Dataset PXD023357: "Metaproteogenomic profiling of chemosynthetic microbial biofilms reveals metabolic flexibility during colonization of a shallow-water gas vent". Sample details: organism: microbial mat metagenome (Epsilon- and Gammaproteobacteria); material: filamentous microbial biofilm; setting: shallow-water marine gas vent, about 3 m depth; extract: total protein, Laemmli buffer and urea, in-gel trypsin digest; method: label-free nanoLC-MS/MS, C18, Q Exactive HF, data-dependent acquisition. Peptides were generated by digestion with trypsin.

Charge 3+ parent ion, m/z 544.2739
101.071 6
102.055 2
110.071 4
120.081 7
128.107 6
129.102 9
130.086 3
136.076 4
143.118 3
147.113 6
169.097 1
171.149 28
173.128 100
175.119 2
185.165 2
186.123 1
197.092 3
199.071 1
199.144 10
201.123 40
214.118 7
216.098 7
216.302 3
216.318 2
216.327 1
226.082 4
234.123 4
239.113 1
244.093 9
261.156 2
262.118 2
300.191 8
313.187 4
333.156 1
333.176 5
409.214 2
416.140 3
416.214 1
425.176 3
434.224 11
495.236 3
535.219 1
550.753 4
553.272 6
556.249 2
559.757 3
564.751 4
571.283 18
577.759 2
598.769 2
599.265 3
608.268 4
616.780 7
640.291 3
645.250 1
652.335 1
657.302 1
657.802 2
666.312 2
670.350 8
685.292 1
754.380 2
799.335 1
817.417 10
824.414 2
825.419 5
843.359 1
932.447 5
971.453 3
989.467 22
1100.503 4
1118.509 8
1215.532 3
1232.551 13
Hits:
1. TVVVNEGDFVHTGEK (confidence 99%)
Mods: none | Elemental formula: C71H111N19O25 | Error: +0.0 ppm | Neutral mass: 1629.800 Da | Stretches of unproven order: T1-V2, G13-E14
Peak labels: 173.13: a2, 201.12: b2, 171.15: int VV-CO, 989.47: y9, 571.28: y5, 1232.55: y11, 434.22: y4, 817.42: y7, 199.14: int VV, 129.10: y1-H2O, 244.09: int NE, 300.19: b3, 670.35: y6, 1118.51: y10, 120.08: imm. F, 616.78: y11 2+, 214.12: int VN, 216.10: int NE-CO, 147.11: y1, 553.27: y5-H2O, 932.45: y8, 333.18: y3, 1100.50: y10-H2O, 550.75: y10-H2O 2+, 313.19: int VVN, 110.07: imm. H, 226.08: int NE-H2O, 608.27: y11-NH3 2+, 1215.53: y11-NH3, 971.45: y9-H2O, 425.18: int HTGE, 559.76: y10 2+, 130.09: y1-NH3, 495.24: y9 2+, 416.14: int NEGD, 409.21: y7 2+, 102.06: imm. E, 657.80: y12-NH3 2+, 666.31: y12 2+, 186.12: int VN-CO, 657.30: y12-H2O 2+, 652.34: y6-H2O, 416.21: y4-H2O, 239.11: int HT